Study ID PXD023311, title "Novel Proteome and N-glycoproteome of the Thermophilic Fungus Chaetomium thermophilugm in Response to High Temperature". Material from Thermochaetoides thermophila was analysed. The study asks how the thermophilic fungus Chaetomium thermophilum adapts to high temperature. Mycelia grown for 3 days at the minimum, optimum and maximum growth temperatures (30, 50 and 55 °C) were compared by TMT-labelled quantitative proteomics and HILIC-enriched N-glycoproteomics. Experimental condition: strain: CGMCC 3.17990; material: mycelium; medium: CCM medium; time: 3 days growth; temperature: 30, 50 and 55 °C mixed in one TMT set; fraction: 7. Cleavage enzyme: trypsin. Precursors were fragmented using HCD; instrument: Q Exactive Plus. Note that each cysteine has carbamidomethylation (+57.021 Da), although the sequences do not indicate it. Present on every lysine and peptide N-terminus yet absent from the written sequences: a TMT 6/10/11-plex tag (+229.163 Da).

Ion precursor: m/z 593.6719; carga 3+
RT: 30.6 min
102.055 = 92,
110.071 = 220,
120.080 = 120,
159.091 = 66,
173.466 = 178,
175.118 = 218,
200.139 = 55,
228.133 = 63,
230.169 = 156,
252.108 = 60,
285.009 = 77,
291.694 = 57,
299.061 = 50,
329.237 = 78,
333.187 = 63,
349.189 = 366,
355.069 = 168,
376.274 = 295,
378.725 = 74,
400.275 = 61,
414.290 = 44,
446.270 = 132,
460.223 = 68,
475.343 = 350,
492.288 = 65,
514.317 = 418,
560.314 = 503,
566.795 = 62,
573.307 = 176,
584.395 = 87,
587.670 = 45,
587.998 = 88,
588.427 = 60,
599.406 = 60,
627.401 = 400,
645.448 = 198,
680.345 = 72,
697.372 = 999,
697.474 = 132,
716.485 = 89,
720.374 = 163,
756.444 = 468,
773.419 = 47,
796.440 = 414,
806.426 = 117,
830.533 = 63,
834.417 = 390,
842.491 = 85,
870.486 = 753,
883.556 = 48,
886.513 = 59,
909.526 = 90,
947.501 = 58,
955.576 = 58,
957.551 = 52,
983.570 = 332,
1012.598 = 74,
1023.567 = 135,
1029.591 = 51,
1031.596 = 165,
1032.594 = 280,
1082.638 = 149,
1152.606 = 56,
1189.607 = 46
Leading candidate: VANLENLVHNLSAR (confident)
Modifications: only the fixed ones; Calculated mass: 1778.0002 Da; Explained intensity: 62%; Backbone bonds with an ion: 12 of 13; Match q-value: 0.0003; Protein: Putative flocculation suppression protein (CTHT_0005400, G0RY47); Residues: 228-241; Taxon: Chaetomium thermophilum; Order taken from the database: S12-A13
Annotation: y6 at 697.37, b6 at 870.49, y5 at 560.31, b5 at 756.44, b3 at 514.32, y7 at 796.44, b4 at 627.40, y6^2+ at 349.19, b7 at 983.57, immonium H at 110.07, y1 at 175.12, intact tag at 230.17, b8 at 1082.64, y9 at 1023.57, y4 at 446.27, immonium E at 102.06, y8 at 909.53, p-NH3^3+ at 588.00, a6 at 842.49, b1 at 329.24, y6-NH3 at 680.35, y3 at 333.19, internal NL at 228.13, b2 at 400.28, internal HN at 252.11, a4 at 599.41, a7 at 955.58, y10 at 1152.61, internal NL-CO at 200.14, p-H2O^3+ at 587.67
Further peaks fit a co-eluting peptide: DDLFNINAGIVK (3+), giving y1 at 376.27, b2 at 460.22, y2 at 475.34, b3 at 573.31, y3 at 588.43, y4 at 645.45, y5 at 716.49, b4 at 720.37, y6 at 830.53, b5 at 834.42, b6 at 947.50, b9 at 1189.61